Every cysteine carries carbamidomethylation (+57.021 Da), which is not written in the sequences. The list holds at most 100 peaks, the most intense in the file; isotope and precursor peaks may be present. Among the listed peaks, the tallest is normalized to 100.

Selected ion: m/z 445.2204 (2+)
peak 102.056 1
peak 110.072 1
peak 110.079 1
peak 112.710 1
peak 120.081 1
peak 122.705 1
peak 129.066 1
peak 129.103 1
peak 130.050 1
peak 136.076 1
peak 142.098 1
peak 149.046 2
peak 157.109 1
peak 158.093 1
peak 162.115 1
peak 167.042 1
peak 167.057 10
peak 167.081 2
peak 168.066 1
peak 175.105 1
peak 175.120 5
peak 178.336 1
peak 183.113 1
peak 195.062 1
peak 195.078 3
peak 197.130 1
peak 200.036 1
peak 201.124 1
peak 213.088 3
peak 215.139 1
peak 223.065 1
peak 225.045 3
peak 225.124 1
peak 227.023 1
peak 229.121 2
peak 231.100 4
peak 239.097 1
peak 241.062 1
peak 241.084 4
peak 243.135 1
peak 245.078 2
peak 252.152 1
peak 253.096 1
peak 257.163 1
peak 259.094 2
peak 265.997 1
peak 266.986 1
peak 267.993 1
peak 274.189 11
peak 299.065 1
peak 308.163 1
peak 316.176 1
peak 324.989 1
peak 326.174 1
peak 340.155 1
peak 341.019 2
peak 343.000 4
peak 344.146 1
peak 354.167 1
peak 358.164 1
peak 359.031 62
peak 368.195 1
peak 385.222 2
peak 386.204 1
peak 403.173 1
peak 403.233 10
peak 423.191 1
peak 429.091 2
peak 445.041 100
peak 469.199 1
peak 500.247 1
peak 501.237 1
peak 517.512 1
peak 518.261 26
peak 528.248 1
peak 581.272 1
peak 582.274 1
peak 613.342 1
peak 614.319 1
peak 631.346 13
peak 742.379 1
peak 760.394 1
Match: EEIDEVR
Confidence: very high
Precursor error: +8.3 ppm
Share of listed intensity explained: 31%
Bonds covered: 6 of 6
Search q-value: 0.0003
Peak assignments: 102.056 a1, 157.109 y1-H2O, 158.093 y1-NH3, 175.120 y1, 201.124 internal-ID-CO, 215.139 internal-EI-CO, 225.124 internal-EI-H2O, 229.121 internal-ID, 231.100 a2, 241.084 b2-H2O, 243.135 internal-EI, 245.078 internal-DE, 257.163 y2-NH3, 259.094 b2, 274.189 y2, 316.176 y5(2+), 340.155 internal-EID-H2O, 344.146 internal-DEV, 354.167 b3-H2O, 358.164 internal-EID, 385.222 y3-H2O, 386.204 y3-NH3, 403.233 y3, 469.199 b4-H2O, 500.247 y4-H2O, 501.237 y4-NH3, 518.261 y4, 613.342 y5-H2O, 614.319 y5-NH3, 631.346 y5, 742.379 y6-H2O, 760.394 y6

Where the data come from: The protease used was trypsin. The peptide ions were fragmented by HCD; the mass spectrometer was Orbitrap Fusion Lumos.